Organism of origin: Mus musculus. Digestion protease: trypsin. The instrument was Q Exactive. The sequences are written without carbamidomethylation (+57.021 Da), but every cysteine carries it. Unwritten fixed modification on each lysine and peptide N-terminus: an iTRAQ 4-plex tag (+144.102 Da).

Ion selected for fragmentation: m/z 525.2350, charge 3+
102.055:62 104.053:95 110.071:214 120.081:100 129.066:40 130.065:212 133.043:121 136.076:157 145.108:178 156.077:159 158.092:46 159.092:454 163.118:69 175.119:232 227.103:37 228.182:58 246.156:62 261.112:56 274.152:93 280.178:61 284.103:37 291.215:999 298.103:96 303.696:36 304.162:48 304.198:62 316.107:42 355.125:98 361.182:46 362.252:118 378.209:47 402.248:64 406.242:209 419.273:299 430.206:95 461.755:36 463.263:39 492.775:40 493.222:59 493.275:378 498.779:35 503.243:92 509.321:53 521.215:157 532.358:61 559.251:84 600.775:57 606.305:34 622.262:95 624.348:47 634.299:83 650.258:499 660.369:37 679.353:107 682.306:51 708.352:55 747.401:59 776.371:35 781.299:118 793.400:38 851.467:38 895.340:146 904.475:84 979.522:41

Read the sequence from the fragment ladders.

The neutral mass calculated from the precursor m/z 525.2350 and charge 3+ is 1572.683 Da.

y-ion ladder, read starting at the C-terminus, from H2O plus a proton (19.018):
y1 291.215: +272.197 = K(+144.10)
y2 406.242: +115.027 = D
y3 493.275: +87.033 = S
y4 679.353: +186.078 = W
y5 793.400: +114.047 = N
From the last y ion to the whole peptide (MH+): 780.29 = a stretch that the mass alone does not identify

b ions in order from the N-terminus, measured from a proton (1.007):
b1 274.152: +273.145 = E with the terminal +144.10
b2 361.182: +87.030 = S
b3 521.215: +160.033 = C(+57.02)
b4 650.258: +129.043 = E
b5 781.299: +131.041 = M
b6 895.340: +114.041 = N

Calculated mass 1572.679 Da; matched peptide ESCEMNWSDK.

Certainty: near certain, 99%
Identified fragments: 102.055 Imm-E, 104.053 Imm-M, 133.043 Imm-C(cam), 145.108 tag ion, 159.092 Imm-W, 246.156 a1, 274.152 b1, 291.215 y1, 361.182 b2, 406.242 y2, 493.222 a3, 493.275 y3, 521.215 b3, 622.262 a4, 650.258 b4, 679.353 y4, 776.371 y5-NH3, 781.299 b5, 793.400 y5, 895.340 b6